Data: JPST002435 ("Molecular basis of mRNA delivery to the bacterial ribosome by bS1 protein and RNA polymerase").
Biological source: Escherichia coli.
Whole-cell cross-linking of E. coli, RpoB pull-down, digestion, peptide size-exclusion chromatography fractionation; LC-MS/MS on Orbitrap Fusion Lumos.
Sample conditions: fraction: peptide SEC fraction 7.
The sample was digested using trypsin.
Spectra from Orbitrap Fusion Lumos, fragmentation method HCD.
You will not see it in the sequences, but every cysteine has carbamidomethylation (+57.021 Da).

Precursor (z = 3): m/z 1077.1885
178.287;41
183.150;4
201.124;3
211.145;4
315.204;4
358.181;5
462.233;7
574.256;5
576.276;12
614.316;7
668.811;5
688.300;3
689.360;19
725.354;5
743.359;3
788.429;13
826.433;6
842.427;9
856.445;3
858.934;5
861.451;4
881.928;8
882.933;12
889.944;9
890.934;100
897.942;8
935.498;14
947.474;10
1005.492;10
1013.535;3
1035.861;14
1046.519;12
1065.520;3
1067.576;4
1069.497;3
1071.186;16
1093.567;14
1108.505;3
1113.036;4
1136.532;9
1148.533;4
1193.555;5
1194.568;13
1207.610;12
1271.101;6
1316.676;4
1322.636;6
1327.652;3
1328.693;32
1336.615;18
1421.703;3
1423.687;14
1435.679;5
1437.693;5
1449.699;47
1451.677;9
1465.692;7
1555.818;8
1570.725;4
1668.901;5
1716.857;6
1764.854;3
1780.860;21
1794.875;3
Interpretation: DIKEQEVYMGE[+14.0157]IPLM[+15.9949]TDNGTFVINGTER, probability 0.90
Formula: C139H221N35O49S2; Calculated mass: 3228.5319 Da; Precursor error: +3.6 ppm; Share of listed intensity explained: 68%; Taxon: Escherichia coli; Observed mass: 3228.544 Da; Residues whose order the peaks leave open: D1-Q5, P13-L14, G19-T20, G25-R28
Peak annotations: 462.233: y4, 576.276: y5, 689.360: y6, 788.429: y7, 935.498: y8, 1093.567: y10, 1207.610: y11, 1322.636: y12, 1423.687: y13, 1570.725: y14, 1780.860: y16, 890.934: y16^2, 947.474: y17^2, 1113.036: y20^2, 1194.568: y21^2, 614.316: b5, 743.359: b6, 842.427: b7, 1005.492: b8, 1136.532: b9, 1193.555: b10, 1336.615: b11, 668.811: b11^2, 1449.699: b12, 725.354: b12^2, 1271.101: b22^2, 1327.652: b23^2, 1716.857: y16-CH4SO, 858.934: y16-CH4SO^2, 881.928: y16-H2O^2, 201.124: a2, 1421.703: a12, 1071.186: precursor-H2O^3, 183.150: int. IP-CO, 211.145: int. IP, 358.181: int. PLM[+15.9949], 574.256: int. PLM[+15.9949]TD, 688.300: int. PLM[+15.9949]TDN